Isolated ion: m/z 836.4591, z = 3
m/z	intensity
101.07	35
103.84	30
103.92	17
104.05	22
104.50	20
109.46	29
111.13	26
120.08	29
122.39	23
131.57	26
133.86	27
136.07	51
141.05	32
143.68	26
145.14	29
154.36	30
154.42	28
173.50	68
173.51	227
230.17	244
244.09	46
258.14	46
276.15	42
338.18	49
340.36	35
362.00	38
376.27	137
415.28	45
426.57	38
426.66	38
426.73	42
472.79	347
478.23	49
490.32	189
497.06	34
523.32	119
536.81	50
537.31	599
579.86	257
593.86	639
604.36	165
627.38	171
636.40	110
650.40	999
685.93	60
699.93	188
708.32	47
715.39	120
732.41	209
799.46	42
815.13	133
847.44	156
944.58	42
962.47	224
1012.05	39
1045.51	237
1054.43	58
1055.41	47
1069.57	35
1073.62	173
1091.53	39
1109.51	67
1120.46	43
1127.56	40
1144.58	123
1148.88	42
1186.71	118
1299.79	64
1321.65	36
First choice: (+229.16)-K(+229.16)LEDEILVM(+15.99)DDQNNK(+229.16), probability 99%
Modified residues: a TMT 6/10/11-plex tag on the N-terminus, a TMT 6/10/11-plex tag on K1, oxidation on M9 and a TMT 6/10/11-plex tag on K15
Backbone bonds with an ion: 12 of 14
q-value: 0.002
Species: Homo sapiens
Annotation: immonium Q (101.07) | immonium M (104.05) | tag ion (230.17) | internal DQ (244.09) | y1 (376.27) | b3 2+ (415.28) | b4 2+ (472.79) | y2 (490.32) | b5 2+ (537.31) | b6 2+ (593.86) | y3 (604.36) | b7 2+ (650.40) | b8 2+ (699.93) | y4-NH3 (715.39) | y4 (732.41) | parent-CH4SO 3+ (815.13) | y5 (847.44) | b4 (944.58) | y6 (962.47) | y7-CH4SO (1045.51) | b5 (1073.62) | y7 (1109.51) | y8-CH4SO (1144.58) | b6 (1186.71) | b7 (1299.79) | y9 (1321.65)

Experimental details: Taxon: Homo sapiens. Conditions of this sample: material: pituitary tumour tissue; clinical group: non-functioning pituitary tumour; extract: TiO2 phosphopeptide enrichment; tmt channels: non-invasive/non-recurrent (126), invasive (127, 129), recurrent (130); fraction: bRPLC fraction 5. Proteins were cut into peptides with trypsin. The fragmentation method was HCD, and the measurements were made on LTQ Orbitrap.